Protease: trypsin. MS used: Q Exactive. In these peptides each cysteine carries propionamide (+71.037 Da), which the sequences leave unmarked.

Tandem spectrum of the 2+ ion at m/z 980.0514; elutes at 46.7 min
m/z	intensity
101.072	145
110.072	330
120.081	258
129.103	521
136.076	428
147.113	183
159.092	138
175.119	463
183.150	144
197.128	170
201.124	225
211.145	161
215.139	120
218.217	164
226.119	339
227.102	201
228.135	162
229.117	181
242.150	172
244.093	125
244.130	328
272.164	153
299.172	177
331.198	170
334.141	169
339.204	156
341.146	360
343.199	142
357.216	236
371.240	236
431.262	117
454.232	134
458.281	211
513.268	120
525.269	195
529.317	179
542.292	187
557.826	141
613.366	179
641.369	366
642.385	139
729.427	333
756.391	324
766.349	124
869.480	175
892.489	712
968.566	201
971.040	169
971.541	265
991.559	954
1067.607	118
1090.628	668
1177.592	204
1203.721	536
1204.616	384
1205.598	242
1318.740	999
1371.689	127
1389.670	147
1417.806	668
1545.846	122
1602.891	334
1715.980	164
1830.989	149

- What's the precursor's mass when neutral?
  Applying (m/z − 1.00728) × 2 yields 1958.088 Da.

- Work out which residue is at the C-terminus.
  It is arginine (R).

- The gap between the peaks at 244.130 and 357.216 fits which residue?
  Peak-to-peak difference 113.086; matches leucine or isoleucine (L/I), residue mass 113.084.

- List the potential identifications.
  {"KDLGQVDLVVYSLASPVR": "confident"}

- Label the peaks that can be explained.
  101.072 [immonium Q]; 136.076 [immonium Y]; 175.119 [y1]; 197.128 [int PV]; 201.124 [int SL]; 226.119 [b2-18]; 227.102 [b2-17]; 228.135 [int QV]; 229.117 [int DL]; 244.130 [b2]; 272.164 [int SLA]; 299.172 [int LGQ]; 339.204 [b3-18]; 357.216 [b3]; 371.240 [y3]; 458.281 [y4]; 525.269 [b5-17]; 529.317 [y5]; 542.292 [b5]; 613.366 [a6]; 641.369 [b6]; 642.385 [y6]; 729.427 [y7]; 756.391 [b7]; 869.480 [b8]; 892.489 [y8]; 971.040 [precursor-18(2+)]; 971.541 [precursor-17(2+)]; 991.559 [y9]; 1067.607 [b10]; 1090.628 [y10]; 1203.721 [y11]; 1318.740 [y12]; 1417.806 [y13]; 1545.846 [y14]; 1602.891 [y15]; 1715.980 [y16]; 1830.989 [y17]

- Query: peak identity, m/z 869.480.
  m/z 869.480 is assigned as b8, that is, the first 8 residues (KDLGQVDL), charge 1+.